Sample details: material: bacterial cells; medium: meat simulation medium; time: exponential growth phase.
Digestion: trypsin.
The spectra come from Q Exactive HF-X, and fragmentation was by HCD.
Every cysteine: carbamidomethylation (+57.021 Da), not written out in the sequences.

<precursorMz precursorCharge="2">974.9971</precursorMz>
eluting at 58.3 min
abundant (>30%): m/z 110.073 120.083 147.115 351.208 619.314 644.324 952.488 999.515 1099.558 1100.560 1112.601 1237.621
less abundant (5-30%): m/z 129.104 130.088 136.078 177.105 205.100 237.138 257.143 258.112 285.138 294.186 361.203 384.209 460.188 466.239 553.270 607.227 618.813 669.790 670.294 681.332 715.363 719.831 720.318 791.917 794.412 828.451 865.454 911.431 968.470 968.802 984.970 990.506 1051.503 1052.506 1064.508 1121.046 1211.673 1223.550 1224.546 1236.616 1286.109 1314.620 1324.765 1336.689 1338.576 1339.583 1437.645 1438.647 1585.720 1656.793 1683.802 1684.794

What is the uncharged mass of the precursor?
It is 1947.980 Da, since (m/z − 1.00728) × 2 gives that value.

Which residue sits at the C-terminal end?
R, arginine.

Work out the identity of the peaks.
- y2, 361.203
- y5, 644.324
- y6, 715.363
- y7, 828.451
- y9, 999.515
- y10, 1112.601
- y11, 1211.673
- y12, 1324.765
- b2, 258.112
- b4-H2O, 460.188
- b5-H2O, 607.227
- b6-H2O, 720.318
- Imm-Y, 136.078

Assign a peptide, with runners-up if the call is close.
EQYGM(ox)LVLGNLAPGEWR [99%]
Probable co-eluting peptide: GFGFIEREDGDDVFVHFSAIQSDGFK (3+), giving y1 147.115, b2 205.100, y2 294.186, y3 351.208, y4 466.239, y5 553.270, y6 681.332, y7 794.412, y8 865.454, y9 952.488, b9 1051.503, y10 1099.558, b11 1223.550, y11 1236.616, b12 1338.576, b13 1437.645